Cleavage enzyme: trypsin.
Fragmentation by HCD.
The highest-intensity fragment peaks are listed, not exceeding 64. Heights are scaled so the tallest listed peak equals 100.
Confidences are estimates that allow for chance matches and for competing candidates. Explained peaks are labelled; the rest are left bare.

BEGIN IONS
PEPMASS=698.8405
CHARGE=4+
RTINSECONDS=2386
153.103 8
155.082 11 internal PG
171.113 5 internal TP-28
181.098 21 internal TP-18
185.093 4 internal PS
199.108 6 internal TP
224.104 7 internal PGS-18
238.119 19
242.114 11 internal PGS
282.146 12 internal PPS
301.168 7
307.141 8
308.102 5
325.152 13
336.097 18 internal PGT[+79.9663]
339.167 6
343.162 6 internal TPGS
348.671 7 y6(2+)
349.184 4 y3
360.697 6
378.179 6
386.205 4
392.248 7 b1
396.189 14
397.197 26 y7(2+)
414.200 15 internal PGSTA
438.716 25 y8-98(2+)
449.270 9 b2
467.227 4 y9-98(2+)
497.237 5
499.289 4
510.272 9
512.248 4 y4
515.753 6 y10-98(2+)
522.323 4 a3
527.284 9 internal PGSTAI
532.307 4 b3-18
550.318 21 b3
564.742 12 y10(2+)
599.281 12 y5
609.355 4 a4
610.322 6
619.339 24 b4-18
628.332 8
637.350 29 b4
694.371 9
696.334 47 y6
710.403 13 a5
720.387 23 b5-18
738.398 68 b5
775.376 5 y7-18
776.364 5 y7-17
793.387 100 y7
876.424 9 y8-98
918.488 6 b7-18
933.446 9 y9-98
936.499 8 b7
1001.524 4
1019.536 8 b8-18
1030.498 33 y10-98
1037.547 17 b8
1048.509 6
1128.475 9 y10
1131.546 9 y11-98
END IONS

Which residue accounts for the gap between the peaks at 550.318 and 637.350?
Difference 87.032, in line with serine (S) (residue mass 87.032).

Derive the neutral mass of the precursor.
Neutral mass = 4 × (m/z − 1.00728) = 2791.333 Da.

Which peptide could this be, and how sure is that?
{"[+304.2071]-SGTSTPTTPGSTAITPGT[+79.9663]PPSYSSR": "secure, 99%"}

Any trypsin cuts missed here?
Count: 0.

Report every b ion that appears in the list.
b1, b2, b3, b4, b5, b7 and b8.